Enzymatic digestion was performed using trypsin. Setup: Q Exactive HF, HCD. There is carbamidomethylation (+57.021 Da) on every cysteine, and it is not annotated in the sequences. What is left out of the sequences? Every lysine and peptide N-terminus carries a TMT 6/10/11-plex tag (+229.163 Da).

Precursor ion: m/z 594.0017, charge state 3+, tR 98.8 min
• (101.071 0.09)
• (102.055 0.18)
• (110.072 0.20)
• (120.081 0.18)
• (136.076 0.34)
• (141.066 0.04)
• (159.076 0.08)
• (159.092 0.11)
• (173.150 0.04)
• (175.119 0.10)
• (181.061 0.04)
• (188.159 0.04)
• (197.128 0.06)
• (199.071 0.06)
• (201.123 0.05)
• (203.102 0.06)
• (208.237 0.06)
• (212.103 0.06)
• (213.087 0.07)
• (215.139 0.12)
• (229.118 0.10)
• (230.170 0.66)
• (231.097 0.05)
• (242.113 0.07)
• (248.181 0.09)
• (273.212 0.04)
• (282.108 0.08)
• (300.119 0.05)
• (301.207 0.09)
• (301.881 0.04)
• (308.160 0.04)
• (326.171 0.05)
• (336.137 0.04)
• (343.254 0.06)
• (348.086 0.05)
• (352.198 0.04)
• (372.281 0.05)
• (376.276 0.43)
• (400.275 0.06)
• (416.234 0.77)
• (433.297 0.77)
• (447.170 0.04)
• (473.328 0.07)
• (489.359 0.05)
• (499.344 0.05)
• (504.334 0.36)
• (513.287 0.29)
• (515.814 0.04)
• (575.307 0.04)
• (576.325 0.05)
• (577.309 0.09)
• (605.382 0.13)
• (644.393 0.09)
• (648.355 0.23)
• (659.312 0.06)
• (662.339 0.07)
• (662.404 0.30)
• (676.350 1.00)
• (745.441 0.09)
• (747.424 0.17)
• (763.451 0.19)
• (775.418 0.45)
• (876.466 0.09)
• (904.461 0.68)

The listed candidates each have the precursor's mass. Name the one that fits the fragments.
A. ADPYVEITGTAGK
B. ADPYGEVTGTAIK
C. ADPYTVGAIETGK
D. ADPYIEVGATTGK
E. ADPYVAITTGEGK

Best fit: A
Matched b and y ions per candidate: 12 for A, 6 for B, 7 for C, 7 for D and 7 for E.

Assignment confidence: 99%
Annotated peaks: immonium E = 102.06, immonium Y = 136.08, int. TG-H2O = 141.07, int. TG = 159.08, int. IT-H2O = 197.13, int. VE-CO = 201.12, int. DP = 213.09, int. IT = 215.14, int. VE = 229.12, intact tag = 230.17, a1 = 273.21, b1 = 301.21, y1 = 376.28, b2 = 416.23, y2 = 433.30, y3 = 504.33, b3 = 513.29, y4 = 605.38, y5-H2O = 644.39, a4 = 648.36, y5 = 662.40, b4 = 676.35, y6-H2O = 745.44, a5 = 747.42, y6 = 763.45, b5 = 775.42, a6 = 876.47, b6 = 904.46